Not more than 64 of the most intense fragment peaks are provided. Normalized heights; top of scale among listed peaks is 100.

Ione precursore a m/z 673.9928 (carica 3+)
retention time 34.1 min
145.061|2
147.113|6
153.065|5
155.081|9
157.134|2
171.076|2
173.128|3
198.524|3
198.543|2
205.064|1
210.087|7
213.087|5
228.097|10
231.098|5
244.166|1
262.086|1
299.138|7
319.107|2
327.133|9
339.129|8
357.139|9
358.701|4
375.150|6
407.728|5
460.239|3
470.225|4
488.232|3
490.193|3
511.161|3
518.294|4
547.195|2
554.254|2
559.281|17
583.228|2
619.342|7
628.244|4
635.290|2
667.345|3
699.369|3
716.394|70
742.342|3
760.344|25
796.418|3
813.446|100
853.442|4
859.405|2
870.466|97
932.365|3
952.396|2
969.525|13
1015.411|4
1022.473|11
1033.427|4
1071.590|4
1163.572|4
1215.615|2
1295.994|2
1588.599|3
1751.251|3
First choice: GSTEIGNM(ox)GSTVGPPTSNGIK - 99%
Precursor error: -0.6 ppm; Bond coverage: 10 of 20; Protein match: cutinase (SMACR_04107, A0A8S8ZK85); Location: 56-76; Precursor neutral mass: 2018.957 Da
Interpreted peaks: 147.113 = y1, 518.294 = y5, 619.342 = y6, 716.394 = y7, 358.701 = y7(2+), 813.446 = y8, 870.466 = y9, 969.525 = y10, 145.061 = b2, 375.150 = b4, 488.232 = b5, 699.369 = y7-NH3, 796.418 = y8-NH3, 853.442 = y9-NH3, 228.097 = b3-H2O, 357.139 = b4-H2O, 470.225 = b5-H2O, 932.365 = b10-H2O, 1033.427 = b11-H2O, 460.239 = a5, 155.081 = internal GP, 205.064 = internal M(ox)G, 213.087 = internal TE-H2O, 231.098 = internal TE, 262.086 = internal NM(ox), 319.107 = internal GNM(ox), 554.254 = internal PPTSNG

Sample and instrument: The origin of the sample is Sordaria macrospora. Proteins were proteolysed with trypsin.